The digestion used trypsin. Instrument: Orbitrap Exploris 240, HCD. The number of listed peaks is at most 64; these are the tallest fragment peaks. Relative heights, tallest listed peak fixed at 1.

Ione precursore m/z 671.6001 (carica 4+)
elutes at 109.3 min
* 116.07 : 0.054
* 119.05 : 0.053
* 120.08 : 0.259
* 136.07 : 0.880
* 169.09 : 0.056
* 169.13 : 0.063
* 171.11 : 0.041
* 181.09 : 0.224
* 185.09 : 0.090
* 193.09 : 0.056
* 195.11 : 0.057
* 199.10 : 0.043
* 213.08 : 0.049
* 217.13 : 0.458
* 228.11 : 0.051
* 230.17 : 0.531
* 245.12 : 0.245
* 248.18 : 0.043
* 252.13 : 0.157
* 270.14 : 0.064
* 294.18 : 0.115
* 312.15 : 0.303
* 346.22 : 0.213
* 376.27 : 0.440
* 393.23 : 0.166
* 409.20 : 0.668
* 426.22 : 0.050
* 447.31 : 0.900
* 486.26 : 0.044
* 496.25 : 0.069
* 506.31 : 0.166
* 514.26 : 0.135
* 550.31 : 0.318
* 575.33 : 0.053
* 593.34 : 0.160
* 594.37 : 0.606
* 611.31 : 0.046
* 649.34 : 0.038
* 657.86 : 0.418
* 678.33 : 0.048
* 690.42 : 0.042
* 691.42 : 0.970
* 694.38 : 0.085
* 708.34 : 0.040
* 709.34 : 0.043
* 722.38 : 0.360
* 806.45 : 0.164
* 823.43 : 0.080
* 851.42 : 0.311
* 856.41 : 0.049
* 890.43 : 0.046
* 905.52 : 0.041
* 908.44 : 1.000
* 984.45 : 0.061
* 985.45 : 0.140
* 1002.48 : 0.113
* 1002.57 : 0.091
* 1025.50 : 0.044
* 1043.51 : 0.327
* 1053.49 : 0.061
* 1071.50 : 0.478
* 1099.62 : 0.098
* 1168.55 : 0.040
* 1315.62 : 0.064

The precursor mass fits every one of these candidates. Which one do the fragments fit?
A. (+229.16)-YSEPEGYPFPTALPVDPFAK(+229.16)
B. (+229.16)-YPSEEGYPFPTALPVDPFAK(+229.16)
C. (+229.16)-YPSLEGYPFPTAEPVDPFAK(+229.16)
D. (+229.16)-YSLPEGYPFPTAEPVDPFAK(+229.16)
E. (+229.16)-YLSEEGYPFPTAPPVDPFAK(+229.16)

Best fit: E

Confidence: firm, 99%
Marked peaks: b6 at 908.44, y4 at 691.42, y2 at 447.31, imm(Y) at 136.07, int PPVD at 409.20, y3 at 594.37, whole tag at 230.17, b7 at 1071.50, int PF-CO at 217.13, y1 at 376.27, b4 at 722.38, a7 at 1043.51, y8++ at 550.31, b5 at 851.42, int PVD at 312.15, imm(F) at 120.08, int PF at 245.12, int PT-H2O at 181.09, y4++ at 346.22, b1 at 393.23, b2 at 506.31, y5 at 806.45, b3 at 593.34, int PTA-H2O at 252.13, int PFPTA at 514.26, int PPV at 294.18, y8 at 1099.62, y7 at 1002.57, int DP-CO at 185.09, a4 at 694.38, a5 at 823.43, b9 at 1315.62, int PTA at 270.14, b7-H2O at 1053.49, int PP at 195.11, int AP at 169.09, b3-H2O at 575.33, int DP at 213.08, b6-H2O at 890.43, int PFPTAP at 611.31, int PT at 199.10, int PT-CO at 171.11, y6 at 905.52, b8 at 1168.55